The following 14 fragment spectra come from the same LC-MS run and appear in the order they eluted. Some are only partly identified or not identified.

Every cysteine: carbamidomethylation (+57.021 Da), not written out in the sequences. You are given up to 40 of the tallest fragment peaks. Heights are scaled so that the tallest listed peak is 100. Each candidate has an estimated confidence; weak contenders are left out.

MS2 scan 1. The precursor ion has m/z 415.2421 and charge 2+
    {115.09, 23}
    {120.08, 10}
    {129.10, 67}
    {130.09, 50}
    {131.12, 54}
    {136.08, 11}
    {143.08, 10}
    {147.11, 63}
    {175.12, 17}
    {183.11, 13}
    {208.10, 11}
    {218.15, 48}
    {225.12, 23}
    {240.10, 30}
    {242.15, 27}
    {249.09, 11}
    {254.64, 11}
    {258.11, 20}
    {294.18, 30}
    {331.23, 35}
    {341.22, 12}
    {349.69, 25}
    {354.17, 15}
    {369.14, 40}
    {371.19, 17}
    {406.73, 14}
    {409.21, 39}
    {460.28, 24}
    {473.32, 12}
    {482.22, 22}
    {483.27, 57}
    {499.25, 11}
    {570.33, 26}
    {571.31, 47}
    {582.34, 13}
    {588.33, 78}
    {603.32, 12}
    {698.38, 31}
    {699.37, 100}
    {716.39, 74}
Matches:
1) IQQELAK (90%)
Elemental formula: C36H64N10O12
Monoisotopic mass: 828.4705 Da
Error: -1.0 ppm
Precursor neutral mass: 828.470 Da
Residues the ladder does not order: none
Labelled peaks:
129.10	y1-H2O
130.09	y1-NH3
147.11	y1
218.15	y2
225.12	b2-NH3
240.10	int(QE-H2O)
242.15	b2
258.11	int(QE)
331.23	y3
349.69	y6-H2O^2+
371.19	int(QEL)
460.28	y4
482.22	b4-NH3
499.25	b4
570.33	y5-H2O
571.31	y5-NH3
588.33	y5
698.38	y6-H2O
699.37	y6-NH3
716.39	y6

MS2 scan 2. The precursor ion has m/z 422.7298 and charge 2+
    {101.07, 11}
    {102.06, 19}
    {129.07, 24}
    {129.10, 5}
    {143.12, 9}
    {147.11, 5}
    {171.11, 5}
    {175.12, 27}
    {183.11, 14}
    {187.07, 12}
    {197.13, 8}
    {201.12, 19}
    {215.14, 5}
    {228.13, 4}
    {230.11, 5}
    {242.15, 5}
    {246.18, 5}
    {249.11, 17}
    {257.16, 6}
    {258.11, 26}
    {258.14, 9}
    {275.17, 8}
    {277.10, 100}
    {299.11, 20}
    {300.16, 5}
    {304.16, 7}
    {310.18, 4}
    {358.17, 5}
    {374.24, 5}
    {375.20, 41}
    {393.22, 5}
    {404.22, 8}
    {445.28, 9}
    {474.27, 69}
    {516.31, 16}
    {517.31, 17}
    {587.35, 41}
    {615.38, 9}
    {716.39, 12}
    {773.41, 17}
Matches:
1) AGEIVAER (99%)
Elemental formula: C35H61N11O13
Monoisotopic mass: 843.4450 Da
Error: +0.0 ppm
Precursor neutral mass: 843.445 Da
Residues the ladder does not order: none
Labelled peaks:
101.07	a2
102.06	immonium E
129.07	b2
143.12	int(VA-CO)
171.11	int(VA)
175.12	y1
187.07	int(GE)
230.11	a3
258.11	b3
300.16	int(GEI)
304.16	y2
358.17	y3-NH3
375.20	y3
474.27	y4
587.35	y5
716.39	y6
773.41	y7

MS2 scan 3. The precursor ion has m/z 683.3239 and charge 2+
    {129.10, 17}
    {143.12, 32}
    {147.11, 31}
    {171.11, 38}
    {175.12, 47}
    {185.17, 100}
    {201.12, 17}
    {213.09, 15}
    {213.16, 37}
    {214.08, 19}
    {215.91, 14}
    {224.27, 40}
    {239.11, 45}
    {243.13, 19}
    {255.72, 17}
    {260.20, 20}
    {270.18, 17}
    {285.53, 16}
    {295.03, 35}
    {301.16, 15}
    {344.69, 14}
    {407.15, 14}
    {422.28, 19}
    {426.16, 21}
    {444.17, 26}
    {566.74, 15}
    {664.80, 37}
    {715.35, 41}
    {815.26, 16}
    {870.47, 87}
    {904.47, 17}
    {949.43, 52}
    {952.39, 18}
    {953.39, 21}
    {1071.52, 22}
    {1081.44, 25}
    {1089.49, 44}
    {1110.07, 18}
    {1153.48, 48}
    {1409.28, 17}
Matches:
1) IVGM[Oxidation]GMNEEELK (90%)
Elemental formula: C56H96N14O21S2
Monoisotopic mass: 1364.6316 Da
Error: +1.2 ppm
Precursor neutral mass: 1364.633 Da
Residues the ladder does not order: I1-V2, G5-E10
Labelled peaks:
129.10	y1-H2O
147.11	y1
185.17	a2
213.16	b2
260.20	y2
270.18	b3
949.43	y8
1089.49	y10-CH4SO
1153.48	y10

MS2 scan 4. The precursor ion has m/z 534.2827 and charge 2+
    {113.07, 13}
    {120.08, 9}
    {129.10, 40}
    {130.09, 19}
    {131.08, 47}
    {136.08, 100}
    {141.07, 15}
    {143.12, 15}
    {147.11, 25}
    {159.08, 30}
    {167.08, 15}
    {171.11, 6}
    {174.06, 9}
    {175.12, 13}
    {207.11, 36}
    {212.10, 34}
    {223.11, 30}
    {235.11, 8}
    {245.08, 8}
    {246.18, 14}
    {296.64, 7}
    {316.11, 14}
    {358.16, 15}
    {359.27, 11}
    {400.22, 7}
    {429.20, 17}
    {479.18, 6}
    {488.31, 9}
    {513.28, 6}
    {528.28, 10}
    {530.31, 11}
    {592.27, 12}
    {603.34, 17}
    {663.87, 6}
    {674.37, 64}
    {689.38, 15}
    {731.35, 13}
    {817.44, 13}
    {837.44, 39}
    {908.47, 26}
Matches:
1) GLM[Oxidation]NAYLAAK (60%)
2) none of these (40%)
Precursor neutral mass: 1066.551 Da
Labelled peaks:
129.10	y1-H2O
130.09	y1-NH3
136.08	immonium Y
143.12	a2
147.11	y1
171.11	b2

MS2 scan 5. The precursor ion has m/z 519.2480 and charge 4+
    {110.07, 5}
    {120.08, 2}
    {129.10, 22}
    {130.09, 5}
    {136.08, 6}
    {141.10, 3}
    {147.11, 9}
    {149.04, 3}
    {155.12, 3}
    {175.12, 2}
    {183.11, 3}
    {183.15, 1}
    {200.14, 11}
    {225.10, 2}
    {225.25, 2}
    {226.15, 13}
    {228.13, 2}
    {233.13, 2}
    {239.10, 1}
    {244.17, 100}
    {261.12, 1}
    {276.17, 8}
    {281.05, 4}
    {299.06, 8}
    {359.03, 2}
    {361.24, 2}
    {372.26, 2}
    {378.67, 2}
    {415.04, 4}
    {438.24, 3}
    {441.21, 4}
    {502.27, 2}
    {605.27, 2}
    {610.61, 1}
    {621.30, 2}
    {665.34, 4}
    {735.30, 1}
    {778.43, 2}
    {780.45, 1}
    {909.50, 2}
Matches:
1) NIQVSHSVGNHM[Oxidation]DYDTLK (60%)
2) none of these (40%)
Precursor neutral mass: 2072.963 Da
Labelled peaks:
110.07	immonium H
129.10	y1-H2O
130.09	y1-NH3
136.08	immonium Y
147.11	y1
200.14	a2
228.13	b2
361.24	y3
438.24	b4-NH3
605.27	y10^2+

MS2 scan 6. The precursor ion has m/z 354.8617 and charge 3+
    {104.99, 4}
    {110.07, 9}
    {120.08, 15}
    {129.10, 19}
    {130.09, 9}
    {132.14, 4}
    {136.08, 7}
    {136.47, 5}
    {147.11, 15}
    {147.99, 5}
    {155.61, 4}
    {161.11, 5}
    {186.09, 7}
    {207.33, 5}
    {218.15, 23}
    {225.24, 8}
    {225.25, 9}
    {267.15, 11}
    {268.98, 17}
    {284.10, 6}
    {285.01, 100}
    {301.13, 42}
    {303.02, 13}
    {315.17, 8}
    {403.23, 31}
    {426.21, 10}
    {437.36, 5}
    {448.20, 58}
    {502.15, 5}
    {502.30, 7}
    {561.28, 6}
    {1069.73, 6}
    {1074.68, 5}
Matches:
1) YHFLVANAK (99%)
Elemental formula: C51H75N13O12
Monoisotopic mass: 1061.5658 Da
Error: -2.4 ppm
Precursor neutral mass: 1061.563 Da
Residues the ladder does not order: Y1-H2, A6-N7
Labelled peaks:
110.07	immonium H
120.08	immonium F
129.10	y1-H2O
130.09	y1-NH3
136.08	immonium Y
147.11	y1
186.09	int(AN)
218.15	y2
301.13	b2
315.17	y3-NH3
403.23	y4
448.20	b3
502.30	y5
561.28	b4

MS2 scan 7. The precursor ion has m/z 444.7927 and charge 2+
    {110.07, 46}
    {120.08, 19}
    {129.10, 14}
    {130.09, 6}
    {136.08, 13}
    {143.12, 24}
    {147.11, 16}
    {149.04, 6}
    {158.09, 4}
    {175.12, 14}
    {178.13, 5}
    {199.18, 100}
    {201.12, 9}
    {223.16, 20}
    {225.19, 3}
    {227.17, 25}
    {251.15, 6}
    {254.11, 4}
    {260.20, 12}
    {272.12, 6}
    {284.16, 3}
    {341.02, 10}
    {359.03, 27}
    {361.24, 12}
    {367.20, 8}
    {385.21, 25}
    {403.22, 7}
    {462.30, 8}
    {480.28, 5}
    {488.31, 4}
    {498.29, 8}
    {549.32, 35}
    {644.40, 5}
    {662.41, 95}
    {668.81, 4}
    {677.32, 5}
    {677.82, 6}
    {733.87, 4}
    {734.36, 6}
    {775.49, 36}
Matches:
1) ILLSTTIK (99%)
Elemental formula: C41H77N9O12
Monoisotopic mass: 887.5692 Da
Error: +1.9 ppm
Precursor neutral mass: 887.571 Da
Residues the ladder does not order: S4-T5
Labelled peaks:
129.10	y1-H2O
130.09	y1-NH3
147.11	y1
199.18	a2
201.12	int(LS)
227.17	b2
260.20	y2
361.24	y3
403.22	int(LSTT)
549.32	y5
644.40	y6-H2O
662.41	y6
775.49	y7

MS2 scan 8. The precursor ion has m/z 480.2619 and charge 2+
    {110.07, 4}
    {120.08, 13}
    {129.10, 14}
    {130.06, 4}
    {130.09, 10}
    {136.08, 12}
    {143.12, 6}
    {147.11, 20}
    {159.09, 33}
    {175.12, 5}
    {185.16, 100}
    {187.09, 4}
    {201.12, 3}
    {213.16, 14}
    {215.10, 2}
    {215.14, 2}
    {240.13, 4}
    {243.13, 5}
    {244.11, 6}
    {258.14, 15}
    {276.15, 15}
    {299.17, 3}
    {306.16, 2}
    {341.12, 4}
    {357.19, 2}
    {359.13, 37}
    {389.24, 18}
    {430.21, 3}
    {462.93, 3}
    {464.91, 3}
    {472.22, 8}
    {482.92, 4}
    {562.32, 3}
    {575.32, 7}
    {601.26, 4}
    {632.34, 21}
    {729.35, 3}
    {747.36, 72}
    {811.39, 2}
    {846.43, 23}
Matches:
1) LVDGWLEK (99%)
Elemental formula: C45H70N10O13
Monoisotopic mass: 958.5124 Da
Error: -3.3 ppm
Precursor neutral mass: 958.509 Da
Residues the ladder does not order: none
Labelled peaks:
129.10	y1-H2O
130.09	y1-NH3
147.11	y1
159.09	immonium W
185.16	a2
213.16	b2
215.10	int(VD)
215.14	int(LE-CO)
243.13	int(LE)
244.11	int(GW)
258.14	y2-H2O
276.15	y2
357.19	int(GWL)
359.13	int(DGW)
389.24	y3
472.22	int(DGWL)
575.32	y4
632.34	y5
729.35	y6-H2O
747.36	y6
846.43	y7

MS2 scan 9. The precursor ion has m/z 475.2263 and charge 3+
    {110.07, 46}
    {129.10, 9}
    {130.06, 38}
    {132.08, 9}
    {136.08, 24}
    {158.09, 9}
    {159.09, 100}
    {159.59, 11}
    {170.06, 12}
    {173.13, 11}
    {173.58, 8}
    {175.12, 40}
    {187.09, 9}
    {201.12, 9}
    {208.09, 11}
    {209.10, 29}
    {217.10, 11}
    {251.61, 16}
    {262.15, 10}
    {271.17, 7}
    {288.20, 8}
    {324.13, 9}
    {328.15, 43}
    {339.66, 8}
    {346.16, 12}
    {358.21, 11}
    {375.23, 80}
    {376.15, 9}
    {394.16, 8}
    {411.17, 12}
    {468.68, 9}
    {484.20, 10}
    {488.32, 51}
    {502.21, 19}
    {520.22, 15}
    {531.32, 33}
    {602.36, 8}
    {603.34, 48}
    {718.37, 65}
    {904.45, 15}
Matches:
1) HAHSSWDDLSLR (99%)
Elemental formula: C61H90N20O20
Monoisotopic mass: 1422.6640 Da
Error: -4.9 ppm
Precursor neutral mass: 1422.657 Da
Residues the ladder does not order: H1-A2
Labelled peaks:
110.07	immonium H
158.09	y1-NH3
159.09	immonium W
173.13	int(LS-CO)
173.58	b3^2+
175.12	y1
201.12	int(LS)
208.09	b4-H2O^2+
209.10	b2
217.10	b4^2+
251.61	b5-H2O^2+
271.17	y2-NH3
288.20	y2
328.15	b3-H2O
346.16	b3
358.21	y3-NH3
375.23	y3
411.17	b7^2+
468.68	b8^2+
488.32	y4
502.21	b5-H2O
520.22	b5
603.34	y5
718.37	y6
904.45	y7

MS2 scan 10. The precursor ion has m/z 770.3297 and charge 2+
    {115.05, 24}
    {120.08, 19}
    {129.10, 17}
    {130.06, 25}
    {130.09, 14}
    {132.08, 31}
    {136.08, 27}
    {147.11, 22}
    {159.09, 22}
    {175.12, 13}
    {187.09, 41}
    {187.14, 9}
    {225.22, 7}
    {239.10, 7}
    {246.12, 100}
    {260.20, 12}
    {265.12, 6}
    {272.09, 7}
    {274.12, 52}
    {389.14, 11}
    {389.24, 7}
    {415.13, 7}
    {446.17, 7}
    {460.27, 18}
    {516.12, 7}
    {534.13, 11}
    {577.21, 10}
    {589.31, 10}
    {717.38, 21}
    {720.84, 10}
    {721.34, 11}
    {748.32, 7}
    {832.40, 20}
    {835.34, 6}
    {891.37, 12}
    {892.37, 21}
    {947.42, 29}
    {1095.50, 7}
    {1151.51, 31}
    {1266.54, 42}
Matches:
1) SWDGFDDGAEAEIK (90%)
Elemental formula: C67H94N16O26
Monoisotopic mass: 1538.6525 Da
Error: -5.0 ppm
Precursor neutral mass: 1538.645 Da
Residues the ladder does not order: S1-W2, G8-A9
Labelled peaks:
120.08	immonium F
129.10	y1-H2O
130.09	y1-NH3
147.11	y1
159.09	immonium W
246.12	a2
260.20	y2
274.12	b2
389.14	b3
389.24	y3
446.17	b4
460.27	y4
589.31	y5
717.38	y7
832.40	y8
947.42	y9
1151.51	y11
1266.54	y12

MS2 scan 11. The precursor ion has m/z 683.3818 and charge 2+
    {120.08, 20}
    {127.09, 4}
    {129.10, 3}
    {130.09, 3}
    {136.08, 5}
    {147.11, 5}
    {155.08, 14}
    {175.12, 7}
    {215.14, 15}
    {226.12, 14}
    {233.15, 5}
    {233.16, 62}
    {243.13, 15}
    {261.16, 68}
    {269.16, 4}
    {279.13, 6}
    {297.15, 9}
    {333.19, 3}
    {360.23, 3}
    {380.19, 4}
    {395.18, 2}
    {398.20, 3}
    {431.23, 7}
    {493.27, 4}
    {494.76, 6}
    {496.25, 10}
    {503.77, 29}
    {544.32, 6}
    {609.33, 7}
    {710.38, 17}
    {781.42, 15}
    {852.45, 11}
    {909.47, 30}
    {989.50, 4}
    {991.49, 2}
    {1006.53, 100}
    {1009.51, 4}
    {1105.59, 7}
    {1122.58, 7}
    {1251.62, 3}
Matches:
1) LFVPGAATIYSAR (99%)
Elemental formula: C64H100N16O17
Monoisotopic mass: 1364.7452 Da
Error: +2.8 ppm
Precursor neutral mass: 1364.749 Da
Residues the ladder does not order: L1-F2, S11-A12
Labelled peaks:
120.08	immonium F
127.09	int(PG-CO)
136.08	immonium Y
155.08	int(PG)
175.12	y1
215.14	int(TI)
226.12	int(PGA)
233.16	a2
261.16	b2
297.15	int(PGAA)
333.19	y3
360.23	b3
398.20	int(PGAAT)
494.76	y10-H2O^2+
496.25	y4
503.77	y10^2+
609.33	y5
710.38	y6
781.42	y7
852.45	y8
909.47	y9
989.50	y10-NH3
1006.53	y10
1105.59	y11

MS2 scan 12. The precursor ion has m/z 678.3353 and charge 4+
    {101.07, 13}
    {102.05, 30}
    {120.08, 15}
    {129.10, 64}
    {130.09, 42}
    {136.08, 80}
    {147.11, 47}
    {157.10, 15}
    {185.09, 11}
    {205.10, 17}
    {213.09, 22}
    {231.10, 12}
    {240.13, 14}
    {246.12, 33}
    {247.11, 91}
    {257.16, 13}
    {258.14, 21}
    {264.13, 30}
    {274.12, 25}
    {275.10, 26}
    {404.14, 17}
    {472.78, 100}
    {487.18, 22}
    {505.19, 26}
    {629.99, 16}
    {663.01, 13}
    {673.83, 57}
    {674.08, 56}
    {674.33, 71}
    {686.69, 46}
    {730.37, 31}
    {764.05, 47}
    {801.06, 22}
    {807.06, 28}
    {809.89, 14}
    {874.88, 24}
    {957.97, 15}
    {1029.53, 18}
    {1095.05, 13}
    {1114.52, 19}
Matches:
1) QYETMAVLRPDMSEDERLGLTQK (90%)
Elemental formula: C114H188N32O40S2
Monoisotopic mass: 2709.3102 Da
Error: +0.7 ppm
Precursor neutral mass: 2709.312 Da
Residues the ladder does not order: Q1-Y2, L8-R9, P10-D15, E16-Q22
Labelled peaks:
101.07	a1
102.05	immonium E
129.10	y1-H2O
130.09	y1-NH3
136.08	immonium Y
147.11	y1
185.09	int(PD-CO)
213.09	int(PD)
231.10	int(ET)
257.16	y2-H2O
258.14	y2-NH3
264.13	a2
274.12	b2-H2O
275.10	b2-NH3
404.14	b3-NH3
472.78	y8^2+
505.19	b4-NH3
629.99	y16^3+
663.01	y17^3+
673.83	p-H2O^4+
674.08	p-NH3^4+
674.33	p-NH3^4+ M+1
686.69	y18^3+
730.37	y19^3+
764.05	y20^3+
807.06	y21^3+
809.89	y14^2+
874.88	b15-H2O^2+
1029.53	y18^2+
1095.05	y19^2+

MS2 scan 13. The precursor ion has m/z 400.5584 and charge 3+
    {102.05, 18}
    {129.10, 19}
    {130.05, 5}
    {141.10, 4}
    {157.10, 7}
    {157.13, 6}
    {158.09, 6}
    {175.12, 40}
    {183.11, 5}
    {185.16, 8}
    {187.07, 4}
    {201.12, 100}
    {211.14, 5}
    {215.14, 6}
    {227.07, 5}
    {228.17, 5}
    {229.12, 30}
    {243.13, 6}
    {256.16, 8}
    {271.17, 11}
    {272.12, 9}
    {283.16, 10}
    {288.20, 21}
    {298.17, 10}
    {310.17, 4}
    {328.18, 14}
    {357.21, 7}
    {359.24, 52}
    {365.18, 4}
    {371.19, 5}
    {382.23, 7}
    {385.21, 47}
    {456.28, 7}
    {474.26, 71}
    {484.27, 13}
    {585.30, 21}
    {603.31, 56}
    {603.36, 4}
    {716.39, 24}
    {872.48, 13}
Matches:
1) DLVGVLEDAIR (99%)
Elemental formula: C52H90N14O18
Monoisotopic mass: 1198.6558 Da
Error: -2.0 ppm
Precursor neutral mass: 1198.653 Da
Residues the ladder does not order: D1-L2
Labelled peaks:
102.05	immonium E
129.10	int(VG-CO)
157.10	int(VG)
158.09	y1-NH3
175.12	y1
187.07	int(DA)
201.12	a2
215.14	int(LE-CO)
229.12	b2
243.13	int(LE)
256.16	int(VGV)
271.17	y2-NH3
288.20	y2
310.17	b3-H2O
328.18	b3
357.21	a4
359.24	y3
385.21	b4
456.28	a5
474.26	y4
484.27	b5
585.30	y5-H2O
603.31	y5
716.39	y6
872.48	y8

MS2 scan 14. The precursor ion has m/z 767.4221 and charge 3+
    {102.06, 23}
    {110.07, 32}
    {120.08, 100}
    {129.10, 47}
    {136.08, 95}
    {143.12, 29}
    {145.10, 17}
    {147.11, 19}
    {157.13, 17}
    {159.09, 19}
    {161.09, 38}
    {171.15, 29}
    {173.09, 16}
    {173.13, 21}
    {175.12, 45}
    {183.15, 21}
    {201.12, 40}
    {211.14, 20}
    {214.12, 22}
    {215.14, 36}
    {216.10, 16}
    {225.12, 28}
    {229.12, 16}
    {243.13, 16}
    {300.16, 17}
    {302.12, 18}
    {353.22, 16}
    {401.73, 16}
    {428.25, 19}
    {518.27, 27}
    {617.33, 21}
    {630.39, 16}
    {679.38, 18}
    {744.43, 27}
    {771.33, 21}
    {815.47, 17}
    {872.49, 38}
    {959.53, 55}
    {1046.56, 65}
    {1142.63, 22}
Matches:
1) ELALKEGLMVGISSGANTVAAIR (90%)
Elemental formula: C99H174N28O32S
Monoisotopic mass: 2299.2570 Da
Error: -5.4 ppm
Precursor neutral mass: 2299.244 Da
Residues the ladder does not order: E1-L2, A3-I12, T18-I22
Labelled peaks:
102.06	a1
175.12	y1
215.14	a2
216.10	int(SGA)
225.12	b2-H2O
243.13	b2
300.16	int(EGL)
428.25	int(LKEG)
630.39	y6
744.43	y7
815.47	y8
872.49	y9
959.53	y10
1046.56	y11

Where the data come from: The study asks how loss of mitochondrial tRNA and ribosomal protein genes has reshaped the mitochondrial translation machinery, by comparing proteomes of purified mitochondria, purified chloroplasts and total leaf tissue across flowering plants with different mitochondrial gene content. Two biological replicates were taken per species and sample type. This subset holds the Arabidopsis thaliana purified chloroplast replicates. Sample details: organism: Arabidopsis thaliana; strain: Col-0; material: purified chloroplasts from rosette leaves; time: about 9 weeks after sowing; medium: potting mix, short day (10 h light); extract: PreOmics iST lysis, S-trap tryptic digest. Peptides were produced with trypsin as the protease. The measurements used Q Exactive HF as the mass spectrometer and HCD for fragmentation.